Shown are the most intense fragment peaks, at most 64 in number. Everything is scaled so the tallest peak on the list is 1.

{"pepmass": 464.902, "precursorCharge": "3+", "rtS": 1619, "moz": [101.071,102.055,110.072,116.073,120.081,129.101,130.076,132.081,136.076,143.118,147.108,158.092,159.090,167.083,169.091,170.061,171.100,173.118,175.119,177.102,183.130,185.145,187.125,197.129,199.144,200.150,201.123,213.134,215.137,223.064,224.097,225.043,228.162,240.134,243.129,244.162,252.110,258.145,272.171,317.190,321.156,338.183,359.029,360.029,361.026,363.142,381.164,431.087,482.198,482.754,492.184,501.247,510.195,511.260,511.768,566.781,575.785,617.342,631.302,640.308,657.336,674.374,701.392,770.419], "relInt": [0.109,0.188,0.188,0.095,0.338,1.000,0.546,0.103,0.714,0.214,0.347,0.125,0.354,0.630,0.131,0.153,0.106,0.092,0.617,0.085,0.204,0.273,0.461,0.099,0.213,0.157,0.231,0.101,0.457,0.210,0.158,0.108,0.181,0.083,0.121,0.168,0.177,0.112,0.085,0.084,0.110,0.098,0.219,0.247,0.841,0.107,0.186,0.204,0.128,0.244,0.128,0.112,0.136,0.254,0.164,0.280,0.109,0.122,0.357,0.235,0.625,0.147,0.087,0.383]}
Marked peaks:
  175.12 y1
  338.18 y2
  501.25 y3
  657.34 y5
  770.42 y6
  482.75 y7²⁺
  511.26 y8²⁺
  575.79 y9²⁺
  640.31 y10²⁺
  158.09 y1-NH3
  321.16 y2-NH3
  566.78 y9-H2O²⁺
  631.30 y10-H2O²⁺
  215.14 a2
  510.20 internal EEGH(+57.02)
  102.06 immonium E
  110.07 immonium H
  136.08 immonium Y
Proposed sequence: IEEGH(+57.02)IGVYYR
Assignment confidence: 0.85
Mods: carbamidomethylation on H5; Molecular formula: C63H93N17O19; Calculated mass: 1391.6834 Da; Share of listed intensity explained: 34%; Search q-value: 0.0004; Organism: Homo sapiens

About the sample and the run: Sample species: Homo sapiens. Enzymatic digestion was performed using trypsin. Instrument | Q Exactive.